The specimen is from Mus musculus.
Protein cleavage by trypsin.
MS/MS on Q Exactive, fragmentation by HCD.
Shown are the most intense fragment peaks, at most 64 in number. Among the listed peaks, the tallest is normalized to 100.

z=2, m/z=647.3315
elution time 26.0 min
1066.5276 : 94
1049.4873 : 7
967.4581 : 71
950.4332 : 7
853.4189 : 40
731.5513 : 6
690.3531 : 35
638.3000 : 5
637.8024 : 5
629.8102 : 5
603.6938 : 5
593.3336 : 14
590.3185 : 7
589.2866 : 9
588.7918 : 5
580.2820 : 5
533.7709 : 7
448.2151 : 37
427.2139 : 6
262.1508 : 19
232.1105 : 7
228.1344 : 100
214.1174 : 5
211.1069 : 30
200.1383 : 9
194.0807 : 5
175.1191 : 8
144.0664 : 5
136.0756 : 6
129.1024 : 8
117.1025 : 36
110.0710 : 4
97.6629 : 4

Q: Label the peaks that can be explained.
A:
175.1191 y1+
262.1508 y2+
448.2151 y4+
690.3531 y5+
853.4189 y6+
427.2139 y6++
967.4581 y7+
1066.5276 y8+
533.7709 y8++
228.1344 b2+
950.4332 y7-NH3+
588.7918 y9-H2O++
589.2866 y9-NH3++
211.1069 b2-NH3+
200.1383 a2+
214.1174 int VN
136.0756 immonium Y

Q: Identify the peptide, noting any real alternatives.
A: VQVNYK(gg)GESR
Confidence: 0.99
Other candidates: none close

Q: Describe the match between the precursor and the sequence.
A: That is an error of +0.9 ppm, since the calculated m/z is 647.3309.

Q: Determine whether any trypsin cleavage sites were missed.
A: Count: 0.

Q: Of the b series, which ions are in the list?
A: b2.